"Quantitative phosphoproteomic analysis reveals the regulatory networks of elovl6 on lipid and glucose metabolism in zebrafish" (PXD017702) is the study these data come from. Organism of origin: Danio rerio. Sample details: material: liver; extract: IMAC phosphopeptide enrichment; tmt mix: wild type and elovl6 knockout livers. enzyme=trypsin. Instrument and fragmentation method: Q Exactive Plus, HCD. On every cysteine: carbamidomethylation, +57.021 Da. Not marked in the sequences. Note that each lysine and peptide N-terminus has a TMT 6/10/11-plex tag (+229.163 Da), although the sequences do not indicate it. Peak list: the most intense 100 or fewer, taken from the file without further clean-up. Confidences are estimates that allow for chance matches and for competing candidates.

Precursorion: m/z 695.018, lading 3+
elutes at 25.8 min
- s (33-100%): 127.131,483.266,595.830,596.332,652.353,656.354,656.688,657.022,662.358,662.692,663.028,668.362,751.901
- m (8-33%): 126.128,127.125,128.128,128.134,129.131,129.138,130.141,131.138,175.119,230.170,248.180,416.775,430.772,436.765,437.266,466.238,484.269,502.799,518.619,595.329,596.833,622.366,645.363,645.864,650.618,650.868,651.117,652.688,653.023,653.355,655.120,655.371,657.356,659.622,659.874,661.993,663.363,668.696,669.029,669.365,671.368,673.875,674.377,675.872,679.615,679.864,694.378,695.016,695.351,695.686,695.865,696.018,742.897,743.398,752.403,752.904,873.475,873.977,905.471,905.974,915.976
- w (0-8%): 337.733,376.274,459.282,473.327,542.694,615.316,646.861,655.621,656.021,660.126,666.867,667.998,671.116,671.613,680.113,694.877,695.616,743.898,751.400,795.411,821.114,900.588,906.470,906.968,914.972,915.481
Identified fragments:
y1 +R 175.119
y4 +PPN 483.266
b2++ +KS 337.733
b3++ +W 430.772
b4++ +G 459.282
b5++ +S 502.799
b7++ +AD 595.830
b8++ +V 645.363
b9++ +G 673.875
y4-NH3 466.238
y8-H3PO4 795.411
b11-H3PO4++ 751.901
prec-H3PO4+++ 662.358
prec+++ 695.016
whole tag 230.170
tag reporter 126.128
tag reporter 127.125
tag reporter 127.131
tag reporter 128.128
tag reporter 128.134
tag reporter 129.131
tag reporter 129.138
tag reporter 130.141
tag reporter 131.138
y4 isotope 484.269
b7++ isotope 596.332
b7++ 2nd isotope 596.833
b8++ isotope 645.864
prec-H3PO4+++ isotope 662.692
prec-H3PO4+++ 2nd isotope 663.028
prec-H3PO4+++ 3rd isotope 663.363
b9++ isotope 674.377
prec+++ isotope 695.351
prec+++ 2nd isotope 695.686
prec+++ 3rd isotope 696.018
b11-H3PO4++ isotope 752.403
b11-H3PO4++ 2nd isotope 752.904
Proposed sequence: KSWGSADVGSS[Phospho]PPNR
Confidence: 0.85
Lower-ranked matches: KSWGSADVGS[Phospho]SPPNR (0.10)
PTMs: phosphorylation on S11; Explained intensity: 56%; Bond coverage: 9 of 14; Protein match: GATOR1 complex protein DEPDC5 isoform X1 (depdc5, A0A8M9QKY4); Measured neutral mass: 2082.032 Da